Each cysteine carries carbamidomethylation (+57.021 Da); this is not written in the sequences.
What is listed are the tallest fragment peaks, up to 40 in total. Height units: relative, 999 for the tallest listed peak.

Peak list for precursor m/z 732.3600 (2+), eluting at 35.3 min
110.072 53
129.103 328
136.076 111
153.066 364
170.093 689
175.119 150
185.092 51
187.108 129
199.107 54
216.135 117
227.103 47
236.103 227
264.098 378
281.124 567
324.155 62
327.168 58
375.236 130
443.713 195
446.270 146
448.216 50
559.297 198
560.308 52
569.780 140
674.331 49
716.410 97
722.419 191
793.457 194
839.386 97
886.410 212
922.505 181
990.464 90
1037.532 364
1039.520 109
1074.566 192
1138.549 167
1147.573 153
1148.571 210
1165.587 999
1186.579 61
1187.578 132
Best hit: (+42.01)-QQQDEAYLASLR (high, 99%)
PTMs: acetylation on the N-terminus; Chemical formula: C62H98N18O23; Precursor mass error: +0.2 ppm; Backbone bonds with an ion: 8 of 11; From protein: FAS-associated factor 2 (FAF2, Q96CS3); Position in protein: 291-302; Residues the ladder does not order: Q1-Q2, Y7-L8, S10-L11
Explained peaks: 1165.587 -> y10; 281.124 -> b2-18; 1037.532 -> y9; 1148.571 -> y10-18 M+1; 793.457 -> y7; 722.419 -> y6; 922.505 -> y8; 1147.573 -> y10-18; 175.119 -> y1; 446.270 -> y4; 375.236 -> y3; 136.076 -> immonium Y

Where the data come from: The origin of the sample is Homo sapiens. The peptides come from proteins digested with trypsin. Fragmentation = HCD.